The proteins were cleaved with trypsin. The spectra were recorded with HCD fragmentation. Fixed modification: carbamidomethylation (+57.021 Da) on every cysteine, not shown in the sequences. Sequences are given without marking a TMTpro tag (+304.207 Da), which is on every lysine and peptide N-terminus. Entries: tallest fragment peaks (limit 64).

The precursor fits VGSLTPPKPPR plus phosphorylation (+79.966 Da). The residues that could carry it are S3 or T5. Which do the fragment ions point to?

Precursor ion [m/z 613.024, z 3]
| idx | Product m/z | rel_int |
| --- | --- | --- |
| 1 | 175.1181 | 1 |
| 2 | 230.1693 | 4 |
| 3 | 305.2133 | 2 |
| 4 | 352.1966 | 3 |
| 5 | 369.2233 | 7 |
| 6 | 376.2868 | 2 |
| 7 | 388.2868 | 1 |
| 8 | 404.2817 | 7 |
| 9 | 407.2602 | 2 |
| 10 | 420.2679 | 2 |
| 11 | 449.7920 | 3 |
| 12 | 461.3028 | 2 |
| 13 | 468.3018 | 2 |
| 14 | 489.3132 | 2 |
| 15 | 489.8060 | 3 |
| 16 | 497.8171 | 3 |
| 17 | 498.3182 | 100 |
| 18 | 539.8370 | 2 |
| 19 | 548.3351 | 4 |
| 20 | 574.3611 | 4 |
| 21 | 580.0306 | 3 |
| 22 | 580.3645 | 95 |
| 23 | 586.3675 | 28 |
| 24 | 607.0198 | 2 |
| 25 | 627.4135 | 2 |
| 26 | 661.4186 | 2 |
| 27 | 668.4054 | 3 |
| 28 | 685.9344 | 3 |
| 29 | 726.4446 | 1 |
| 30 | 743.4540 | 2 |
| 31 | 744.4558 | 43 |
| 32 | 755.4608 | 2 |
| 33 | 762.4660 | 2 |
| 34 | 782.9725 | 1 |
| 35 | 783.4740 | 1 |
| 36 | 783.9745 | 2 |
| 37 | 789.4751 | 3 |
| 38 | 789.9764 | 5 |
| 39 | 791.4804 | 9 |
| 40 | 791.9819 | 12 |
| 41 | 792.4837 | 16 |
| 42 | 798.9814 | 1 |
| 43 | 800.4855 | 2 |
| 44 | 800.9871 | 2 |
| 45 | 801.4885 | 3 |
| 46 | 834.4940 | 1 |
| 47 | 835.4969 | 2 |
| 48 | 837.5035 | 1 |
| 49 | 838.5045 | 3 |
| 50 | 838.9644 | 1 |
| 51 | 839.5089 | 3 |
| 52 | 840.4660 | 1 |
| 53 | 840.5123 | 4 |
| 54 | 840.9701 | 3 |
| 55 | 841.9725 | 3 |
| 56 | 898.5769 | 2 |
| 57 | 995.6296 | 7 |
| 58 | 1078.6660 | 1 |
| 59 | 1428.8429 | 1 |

It is on T5, making the peptide VGSLT[+79.9663]PPKPPR. T5 fits b3 at 548.3351 and b4 at 661.4186; the alternative, S3, fails to.

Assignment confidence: 99%
Peak labels: 175.1181 is y1, 369.2233 is y3, 898.5769 is y5, 449.7920 is y5(2+), 995.6296 is y6, 498.3182 is y6(2+), 404.2817 is b1, 461.3028 is b2, 548.3351 is b3, 661.4186 is b4, 352.1966 is y3-17, 489.8060 is y6-17(2+), 1078.6660 is y7-98, 539.8370 is y7-98(2+), 668.4054 is y10-98(2+), 744.4558 is b5-98, 685.9344 is b8-98(2+), 376.2868 is a1, 580.3645 is parent-98(3+), 607.0198 is parent-18(3+), 627.4135 is int(PPK), 305.2133 is cleaved tag